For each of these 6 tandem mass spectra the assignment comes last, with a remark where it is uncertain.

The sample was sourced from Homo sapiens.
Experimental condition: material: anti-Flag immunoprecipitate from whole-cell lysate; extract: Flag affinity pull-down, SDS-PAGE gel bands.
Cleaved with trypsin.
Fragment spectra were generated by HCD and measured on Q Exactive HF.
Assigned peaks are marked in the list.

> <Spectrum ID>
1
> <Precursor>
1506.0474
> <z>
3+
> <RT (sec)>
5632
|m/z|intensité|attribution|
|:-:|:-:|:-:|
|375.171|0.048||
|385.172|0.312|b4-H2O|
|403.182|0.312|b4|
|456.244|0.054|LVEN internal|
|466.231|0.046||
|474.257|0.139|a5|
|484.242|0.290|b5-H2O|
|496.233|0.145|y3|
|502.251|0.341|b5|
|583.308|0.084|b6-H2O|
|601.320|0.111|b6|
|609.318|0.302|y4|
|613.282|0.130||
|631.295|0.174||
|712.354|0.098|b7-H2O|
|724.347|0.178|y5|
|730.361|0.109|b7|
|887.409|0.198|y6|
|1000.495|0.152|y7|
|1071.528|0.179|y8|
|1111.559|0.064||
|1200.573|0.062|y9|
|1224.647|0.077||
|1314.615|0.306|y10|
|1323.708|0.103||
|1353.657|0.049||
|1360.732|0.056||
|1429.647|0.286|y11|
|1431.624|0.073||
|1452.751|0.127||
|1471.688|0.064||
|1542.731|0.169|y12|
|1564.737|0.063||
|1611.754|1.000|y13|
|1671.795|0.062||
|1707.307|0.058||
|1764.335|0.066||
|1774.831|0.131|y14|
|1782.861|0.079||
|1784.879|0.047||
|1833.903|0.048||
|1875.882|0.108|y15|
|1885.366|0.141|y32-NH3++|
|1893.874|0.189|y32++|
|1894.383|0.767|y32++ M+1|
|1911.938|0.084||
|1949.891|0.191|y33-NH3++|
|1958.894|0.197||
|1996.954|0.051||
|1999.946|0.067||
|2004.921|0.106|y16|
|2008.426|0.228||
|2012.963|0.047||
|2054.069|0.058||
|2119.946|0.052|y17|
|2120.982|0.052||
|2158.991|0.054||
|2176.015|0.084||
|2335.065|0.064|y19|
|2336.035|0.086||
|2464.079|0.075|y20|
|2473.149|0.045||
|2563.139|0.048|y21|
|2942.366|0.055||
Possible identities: {"VSDTVVEPYNATLSVHQLVENTDETYS(-h2o)IDNEALYDIC(pam)FR": "90%"}

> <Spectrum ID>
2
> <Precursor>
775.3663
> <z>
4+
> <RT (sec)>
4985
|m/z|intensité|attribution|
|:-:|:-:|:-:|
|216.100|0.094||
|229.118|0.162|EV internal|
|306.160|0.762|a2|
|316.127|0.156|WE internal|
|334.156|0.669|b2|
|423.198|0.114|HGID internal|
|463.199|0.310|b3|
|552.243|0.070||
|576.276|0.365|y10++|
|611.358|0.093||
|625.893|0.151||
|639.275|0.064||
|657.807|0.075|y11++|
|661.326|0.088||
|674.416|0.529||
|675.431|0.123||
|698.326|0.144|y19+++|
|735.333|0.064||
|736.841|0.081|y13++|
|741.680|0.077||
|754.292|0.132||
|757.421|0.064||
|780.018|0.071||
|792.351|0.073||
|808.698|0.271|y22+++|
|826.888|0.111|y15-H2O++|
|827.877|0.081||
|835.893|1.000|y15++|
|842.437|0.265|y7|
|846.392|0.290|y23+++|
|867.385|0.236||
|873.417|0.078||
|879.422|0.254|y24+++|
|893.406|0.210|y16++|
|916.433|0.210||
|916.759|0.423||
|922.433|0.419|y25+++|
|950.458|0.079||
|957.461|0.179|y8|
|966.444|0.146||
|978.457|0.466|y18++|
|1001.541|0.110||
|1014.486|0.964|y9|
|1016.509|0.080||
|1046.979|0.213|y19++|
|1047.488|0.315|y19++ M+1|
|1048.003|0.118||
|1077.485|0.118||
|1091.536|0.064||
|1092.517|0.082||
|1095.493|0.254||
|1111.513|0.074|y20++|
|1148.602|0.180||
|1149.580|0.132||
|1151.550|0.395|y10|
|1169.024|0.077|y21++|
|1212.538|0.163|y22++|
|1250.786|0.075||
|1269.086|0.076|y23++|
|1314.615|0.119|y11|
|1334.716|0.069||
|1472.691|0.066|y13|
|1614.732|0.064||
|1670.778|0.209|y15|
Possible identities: {"FWEVISDEHGIDPTGTYHGDSD(-h2o)LQLER": "45%", "FWEVISDEHGIDPTGTYHGDS(-h2o)DLQLER": "20%", "FWEVISDEHGIDPTGTYHGDSDLQLE(-h2o)R": "20%", "another sequence or form": "15%"}

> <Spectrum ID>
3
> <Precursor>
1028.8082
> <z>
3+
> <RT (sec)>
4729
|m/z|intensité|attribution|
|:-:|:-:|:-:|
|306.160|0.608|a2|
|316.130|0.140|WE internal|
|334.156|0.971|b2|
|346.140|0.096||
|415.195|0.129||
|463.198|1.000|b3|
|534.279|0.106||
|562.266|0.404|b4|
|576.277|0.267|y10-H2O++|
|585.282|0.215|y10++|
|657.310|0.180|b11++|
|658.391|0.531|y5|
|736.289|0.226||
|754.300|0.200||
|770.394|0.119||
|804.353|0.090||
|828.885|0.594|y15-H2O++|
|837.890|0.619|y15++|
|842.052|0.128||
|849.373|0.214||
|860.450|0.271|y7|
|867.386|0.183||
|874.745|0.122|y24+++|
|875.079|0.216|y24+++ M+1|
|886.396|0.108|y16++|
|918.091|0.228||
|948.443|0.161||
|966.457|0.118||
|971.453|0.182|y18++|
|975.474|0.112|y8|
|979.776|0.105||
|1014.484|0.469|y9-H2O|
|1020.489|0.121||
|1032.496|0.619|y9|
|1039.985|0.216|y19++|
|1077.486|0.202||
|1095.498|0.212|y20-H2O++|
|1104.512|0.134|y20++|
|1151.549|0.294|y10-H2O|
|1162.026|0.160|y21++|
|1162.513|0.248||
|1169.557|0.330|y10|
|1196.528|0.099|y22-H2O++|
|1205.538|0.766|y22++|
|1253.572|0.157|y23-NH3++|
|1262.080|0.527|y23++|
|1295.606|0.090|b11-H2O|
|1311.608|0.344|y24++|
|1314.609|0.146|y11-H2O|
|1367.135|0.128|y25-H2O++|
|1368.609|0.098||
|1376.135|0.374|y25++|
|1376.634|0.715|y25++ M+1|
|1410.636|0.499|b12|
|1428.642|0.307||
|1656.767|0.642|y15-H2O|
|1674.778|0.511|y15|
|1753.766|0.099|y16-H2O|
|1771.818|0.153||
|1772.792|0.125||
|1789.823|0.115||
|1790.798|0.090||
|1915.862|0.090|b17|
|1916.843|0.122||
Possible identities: {"FWEVISDEHGID(-h2o)PTGSYHGDSDLQLER": "50%", "FWEVISDEHGIDPT(-h2o)GSYHGDSDLQLER": "15%", "FWEVISDEHGIDPTGS(-h2o)YHGDSDLQLER": "10%", "FWEVISDEHGIDPTGSYHGD(-h2o)SDLQLER": "5%", "another sequence or form": "20%"}

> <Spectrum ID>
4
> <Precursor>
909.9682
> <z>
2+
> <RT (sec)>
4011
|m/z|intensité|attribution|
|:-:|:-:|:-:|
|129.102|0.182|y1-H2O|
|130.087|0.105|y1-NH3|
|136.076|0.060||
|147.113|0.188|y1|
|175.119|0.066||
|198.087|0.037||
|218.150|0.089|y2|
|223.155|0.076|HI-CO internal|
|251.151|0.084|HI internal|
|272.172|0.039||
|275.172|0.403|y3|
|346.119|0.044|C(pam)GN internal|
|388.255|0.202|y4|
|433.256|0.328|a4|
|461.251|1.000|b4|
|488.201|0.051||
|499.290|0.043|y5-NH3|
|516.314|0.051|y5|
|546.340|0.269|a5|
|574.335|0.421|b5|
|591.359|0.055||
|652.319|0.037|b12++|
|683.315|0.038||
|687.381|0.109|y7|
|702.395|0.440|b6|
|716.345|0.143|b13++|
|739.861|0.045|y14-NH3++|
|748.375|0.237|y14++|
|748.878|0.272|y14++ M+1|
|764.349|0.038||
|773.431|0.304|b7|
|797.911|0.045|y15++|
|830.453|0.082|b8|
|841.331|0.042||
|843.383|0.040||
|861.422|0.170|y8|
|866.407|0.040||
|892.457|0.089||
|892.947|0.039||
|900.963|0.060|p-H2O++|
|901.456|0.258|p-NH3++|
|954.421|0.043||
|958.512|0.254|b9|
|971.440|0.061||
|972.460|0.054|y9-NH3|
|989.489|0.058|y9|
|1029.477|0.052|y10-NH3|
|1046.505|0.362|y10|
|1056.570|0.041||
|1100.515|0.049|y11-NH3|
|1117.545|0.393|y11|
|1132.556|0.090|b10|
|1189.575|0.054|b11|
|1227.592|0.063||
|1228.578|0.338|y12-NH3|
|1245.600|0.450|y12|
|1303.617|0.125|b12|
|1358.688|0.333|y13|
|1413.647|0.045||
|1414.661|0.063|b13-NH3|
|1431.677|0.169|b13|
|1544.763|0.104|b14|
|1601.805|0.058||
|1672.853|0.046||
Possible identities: {"(pyro)-EIVHIQAGQC(pam)GNQIGAK": "35%", "(pyro)-EIVHLQAGQC(pam)GNQIGAK": "35%", "another sequence or form": "30%"}

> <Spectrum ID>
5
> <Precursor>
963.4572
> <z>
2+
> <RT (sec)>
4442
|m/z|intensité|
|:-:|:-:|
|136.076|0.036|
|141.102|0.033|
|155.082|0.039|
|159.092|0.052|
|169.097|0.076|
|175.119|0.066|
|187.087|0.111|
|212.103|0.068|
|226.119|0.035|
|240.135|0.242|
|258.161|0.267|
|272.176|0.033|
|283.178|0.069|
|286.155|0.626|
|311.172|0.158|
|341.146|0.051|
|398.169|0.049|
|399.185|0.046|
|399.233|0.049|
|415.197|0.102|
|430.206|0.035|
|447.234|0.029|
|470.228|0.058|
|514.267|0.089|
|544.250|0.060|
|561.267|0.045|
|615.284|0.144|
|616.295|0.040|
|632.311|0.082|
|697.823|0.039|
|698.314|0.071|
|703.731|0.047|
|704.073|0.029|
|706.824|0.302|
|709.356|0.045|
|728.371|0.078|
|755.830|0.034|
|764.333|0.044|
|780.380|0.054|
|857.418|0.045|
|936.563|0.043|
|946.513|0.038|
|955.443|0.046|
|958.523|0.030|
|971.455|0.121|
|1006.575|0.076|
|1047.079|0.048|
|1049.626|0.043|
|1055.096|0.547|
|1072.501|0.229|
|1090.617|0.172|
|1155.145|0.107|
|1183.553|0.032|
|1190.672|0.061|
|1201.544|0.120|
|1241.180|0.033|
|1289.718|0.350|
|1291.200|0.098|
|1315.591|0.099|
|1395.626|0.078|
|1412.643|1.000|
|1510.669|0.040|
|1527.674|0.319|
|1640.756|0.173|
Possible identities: no confident match

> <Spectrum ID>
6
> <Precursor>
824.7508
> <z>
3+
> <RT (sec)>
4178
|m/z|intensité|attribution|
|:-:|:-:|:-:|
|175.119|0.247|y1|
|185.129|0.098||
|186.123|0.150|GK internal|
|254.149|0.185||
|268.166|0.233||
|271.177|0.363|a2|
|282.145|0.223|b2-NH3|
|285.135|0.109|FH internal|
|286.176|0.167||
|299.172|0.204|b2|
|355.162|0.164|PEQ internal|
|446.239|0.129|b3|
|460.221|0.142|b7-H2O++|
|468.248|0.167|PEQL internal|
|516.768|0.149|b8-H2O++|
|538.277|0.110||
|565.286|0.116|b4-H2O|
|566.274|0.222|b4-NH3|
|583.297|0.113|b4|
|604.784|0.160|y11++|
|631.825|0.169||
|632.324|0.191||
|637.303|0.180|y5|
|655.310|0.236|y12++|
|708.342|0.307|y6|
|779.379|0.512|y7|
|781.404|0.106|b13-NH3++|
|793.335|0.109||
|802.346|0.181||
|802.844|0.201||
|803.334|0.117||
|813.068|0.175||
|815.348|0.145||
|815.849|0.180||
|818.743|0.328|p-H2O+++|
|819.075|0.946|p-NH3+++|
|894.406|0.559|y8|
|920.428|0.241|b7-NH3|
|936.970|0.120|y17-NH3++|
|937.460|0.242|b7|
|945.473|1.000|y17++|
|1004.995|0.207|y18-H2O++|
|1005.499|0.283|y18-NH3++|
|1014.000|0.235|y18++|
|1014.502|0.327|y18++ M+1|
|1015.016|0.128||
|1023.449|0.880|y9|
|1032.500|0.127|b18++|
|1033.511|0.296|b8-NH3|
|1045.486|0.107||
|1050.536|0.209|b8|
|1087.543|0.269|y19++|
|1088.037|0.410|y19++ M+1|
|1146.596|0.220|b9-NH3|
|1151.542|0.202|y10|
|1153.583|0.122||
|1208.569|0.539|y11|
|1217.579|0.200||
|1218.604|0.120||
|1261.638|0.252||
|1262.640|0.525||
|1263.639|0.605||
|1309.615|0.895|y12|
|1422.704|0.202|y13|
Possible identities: {"(cam)-QLFHPEQLITGKEDAANNYAR": "35%", "another sequence or form": "65%"}